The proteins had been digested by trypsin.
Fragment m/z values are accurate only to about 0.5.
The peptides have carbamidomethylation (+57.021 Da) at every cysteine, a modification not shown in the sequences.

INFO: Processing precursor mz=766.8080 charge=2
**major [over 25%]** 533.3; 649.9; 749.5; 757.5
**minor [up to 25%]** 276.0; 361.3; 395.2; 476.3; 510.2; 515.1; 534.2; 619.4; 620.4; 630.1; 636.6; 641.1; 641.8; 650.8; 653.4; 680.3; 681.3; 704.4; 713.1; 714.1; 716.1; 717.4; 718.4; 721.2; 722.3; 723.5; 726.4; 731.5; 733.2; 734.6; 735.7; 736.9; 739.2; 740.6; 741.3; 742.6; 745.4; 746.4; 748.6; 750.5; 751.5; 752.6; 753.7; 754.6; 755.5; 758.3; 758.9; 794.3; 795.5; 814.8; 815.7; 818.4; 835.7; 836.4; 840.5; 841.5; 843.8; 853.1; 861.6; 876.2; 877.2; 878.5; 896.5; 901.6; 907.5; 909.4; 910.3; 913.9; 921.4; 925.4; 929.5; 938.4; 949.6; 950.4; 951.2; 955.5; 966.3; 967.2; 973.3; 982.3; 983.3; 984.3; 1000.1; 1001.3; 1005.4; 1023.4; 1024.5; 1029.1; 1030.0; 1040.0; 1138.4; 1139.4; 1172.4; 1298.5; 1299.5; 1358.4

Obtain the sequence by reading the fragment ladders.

The neutral mass of the precursor (m/z 766.8080, 2+) is 1531.601 Da.

The y ions, taken from the C-terminus, build up from water plus a proton (19.018):
y? 361.3: +342.3 = a gap (could be R + W, in either order)
y? 476.3: +115.0 = D
y? 533.3: +57.0 = G
y? 680.3: +147.0 = F
y? 794.3: +114.0 = N
y? 909.4: +115.1 = D
y? 1023.4: +114.0 = N
y? 1138.4: +115.0 = D
y? 1298.5: +160.1 = C(+57.02)
From the last y ion to the whole peptide (MH+): 234.1 = a gap (could be A + Y, or F + S, or H + P, or M(+15.99) + S, in either order)

b series, reading in from the N-terminus, initial value a proton (1.007):
b? 395.2: +394.2 = an unassigned stretch
b? 510.2: +115.0 = D
b? 739.2: +229.0 = a gap (could be D + N, or K/Q + T, in either order)
b? 1172.4: +433.2 = an unassigned stretch
b? 1358.4: +186.0 = a gap (could be W, or A + D, or E + G, or S + V, in either order)
Step from the final b ion to the whole peptide (MH+ - H2O): 156.2 = R

So far the sequence reads {234.1}CDNDNFGD{186.0}R, with masses in place of the unread parts.

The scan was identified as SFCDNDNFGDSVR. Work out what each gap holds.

234.1 = SF (calculated 234.100)
186.0 = SV (calculated 186.100)
Total: 1531.600 Da calculated, 1531.601 Da from the precursor.

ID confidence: almost certain
Marked peaks: 361.3 -> y3 | 395.2 -> b3 | 476.3 -> y4 | 510.2 -> b4 | 533.3 -> y5 | 534.2 -> y5 M+1 | 649.9 -> y11++ | 680.3 -> y6 | 681.3 -> y6 M+1 | 721.2 -> b6-H2O | 722.3 -> b6-NH3 | 739.2 -> b6 | 757.5 -> precursor-H2O++ | 794.3 -> y7 | 795.5 -> y7 M+1 | 909.4 -> y8 | 910.3 -> y8 M+1 | 982.3 -> b8-H2O | 983.3 -> b8-NH3 | 984.3 -> b8-NH3 M+1 | 1005.4 -> y9-H2O | 1023.4 -> y9 | 1024.5 -> y9 M+1 | 1138.4 -> y10 | 1139.4 -> y10 M+1 | 1172.4 -> b10 | 1298.5 -> y11 | 1299.5 -> y11 M+1 | 1358.4 -> b12